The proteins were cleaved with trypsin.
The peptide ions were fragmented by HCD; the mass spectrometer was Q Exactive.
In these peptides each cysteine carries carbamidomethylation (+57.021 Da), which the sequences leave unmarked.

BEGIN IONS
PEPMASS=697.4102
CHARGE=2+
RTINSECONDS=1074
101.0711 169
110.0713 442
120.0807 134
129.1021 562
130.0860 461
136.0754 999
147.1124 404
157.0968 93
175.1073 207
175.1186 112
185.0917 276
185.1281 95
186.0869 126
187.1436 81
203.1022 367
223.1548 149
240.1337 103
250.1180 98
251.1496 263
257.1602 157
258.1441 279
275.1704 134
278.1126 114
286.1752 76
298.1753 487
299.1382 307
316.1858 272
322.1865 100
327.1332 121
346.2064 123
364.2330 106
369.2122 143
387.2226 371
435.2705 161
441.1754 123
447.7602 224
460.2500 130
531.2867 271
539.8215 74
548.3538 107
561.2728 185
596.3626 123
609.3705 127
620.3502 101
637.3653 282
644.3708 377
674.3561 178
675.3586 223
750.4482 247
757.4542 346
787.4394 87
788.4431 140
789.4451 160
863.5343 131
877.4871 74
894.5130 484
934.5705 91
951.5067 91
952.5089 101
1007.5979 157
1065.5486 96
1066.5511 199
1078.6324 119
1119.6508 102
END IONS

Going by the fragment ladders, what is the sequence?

Precursor at m/z 697.4102 and 2+, hence neutral mass 1392.806 Da.

Take water plus a proton (19.018) as the start and read the y series from the C-terminus:
y1 147.1124: +128.0946 = K
y2 275.1704: +128.0580 = Q
y3 346.2064: +71.0360 = A
y4 460.2500: +114.0436 = N
y5 531.2867: +71.0367 = A
y6 644.3708: +113.0841 = L/I
y7 757.4542: +113.0834 = L/I
y8 894.5130: +137.0588 = H
y9 1007.5979: +113.0849 = L/I
y10 1078.6324: +71.0345 = A
Subtracting the last y ion from MH+: 315.18 = residues not identified by this step

The b ladder begins at 1.007 (a proton) and is read from the N-terminus:
b2 203.1022: +202.0949 = a gap that fits A + M, or T + T (order open)
b3 316.1858: +113.0836 = L/I
b4 387.2226: +71.0368 = A
b6 637.3653: +250.1427 = a gap that fits H + L/I (order open)
b7 750.4482: +113.0829 = L/I
b8 863.5343: +113.0861 = L/I
b9 934.5705: +71.0362 = A
b11 1119.6508: +185.0803 = a gap that fits A + N, or G + Q (order open)
From the last b ion to the whole peptide (MH+, less water): 256.15 = a gap that fits K + Q (order open)

Sequence with mass gaps: <gap 202.0949>LALHLLANAQK. Leu and Ile weigh the same, so both are written L.

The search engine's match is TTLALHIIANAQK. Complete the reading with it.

202.0949 = TT (calculated 202.095)
The peptide's calculated mass is 1392.809 Da.

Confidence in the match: 99%
Peak identities: 101.0711 is imm(Q) | 110.0713 is imm(H) | 129.1021 is y1-H2O | 130.0860 is y1-NH3 | 147.1124 is y1 | 175.1073 is a2 | 185.0917 is b2-H2O | 185.1281 is int(LA) | 186.0869 is int(AN) | 203.1022 is b2 | 223.1548 is int(LH-CO) | 251.1496 is int(LH) | 257.1602 is y2-H2O | 258.1441 is y2-NH3 | 275.1704 is y2 | 286.1752 is int(TLA) | 298.1753 is b3-H2O | 316.1858 is b3 | 322.1865 is int(ALH) | 346.2064 is y3 | 364.2330 is int(LHI) | 369.2122 is b4-H2O | 387.2226 is b4 | 435.2705 is int(LALH) | 447.7602 is y8^2 | 460.2500 is y4 | 531.2867 is y5 | 539.8215 is y10^2 | 596.3626 is y11^2 | 609.3705 is a6 | 637.3653 is b6 | 644.3708 is y6 | 750.4482 is b7 | 757.4542 is y7 | 863.5343 is b8 | 877.4871 is y8-NH3 | 894.5130 is y8 | 934.5705 is b9 | 1007.5979 is y9 | 1078.6324 is y10 | 1119.6508 is b11